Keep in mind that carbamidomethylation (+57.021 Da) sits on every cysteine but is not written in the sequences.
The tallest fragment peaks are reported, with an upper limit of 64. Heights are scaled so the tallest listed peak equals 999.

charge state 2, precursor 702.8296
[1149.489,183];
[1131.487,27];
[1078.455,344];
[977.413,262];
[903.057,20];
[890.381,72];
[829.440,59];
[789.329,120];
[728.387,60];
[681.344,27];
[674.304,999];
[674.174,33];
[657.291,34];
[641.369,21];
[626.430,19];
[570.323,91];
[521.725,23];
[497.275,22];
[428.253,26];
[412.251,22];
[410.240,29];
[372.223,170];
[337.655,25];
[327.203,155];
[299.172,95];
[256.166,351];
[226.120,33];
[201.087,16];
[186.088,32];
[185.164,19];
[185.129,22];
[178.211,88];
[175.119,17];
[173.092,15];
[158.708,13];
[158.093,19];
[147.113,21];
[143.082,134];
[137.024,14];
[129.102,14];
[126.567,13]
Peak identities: y1 +R = 175.12, y6 = 674.30, y6++ = 337.66, y7 +D = 789.33, y8 +T = 890.38, y9 +S = 977.41, y10 +T = 1078.46, y11 +A = 1149.49, b1 +[Carbamyl]-V = 143.08, b2 +L = 256.17, b3 +A = 327.20, b4 +T = 428.25, y1-NH3 = 158.09, y11-H2O = 1131.49, b4-H2O = 410.24, b5-H2O = 497.28, internal AT = 173.09, internal LA = 185.13, internal PQ = 226.12
What it could be:
  [Carbamyl]-VLATSTDPQCGGR [85%]
  something unlisted [15%]
Molecular formula: C55H93N19O22S
Monoisotopic mass: 1403.6463 Da
Precursor mass error: -1.2 ppm
Matched intensity: 76%
Backbone bonds with an ion: 8 of 12
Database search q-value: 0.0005
From protein: 97 kDa heat shock protein isoform X1 (LOC113508321, A0A7E5X348)
Taxon: Trichoplusia ni

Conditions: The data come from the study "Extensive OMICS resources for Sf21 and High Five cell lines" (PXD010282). Organisms in this study: Spodoptera frugiperda and Trichoplusia ni. Digestion protease: trypsin. Note that fragments of known charge are reported as if singly charged.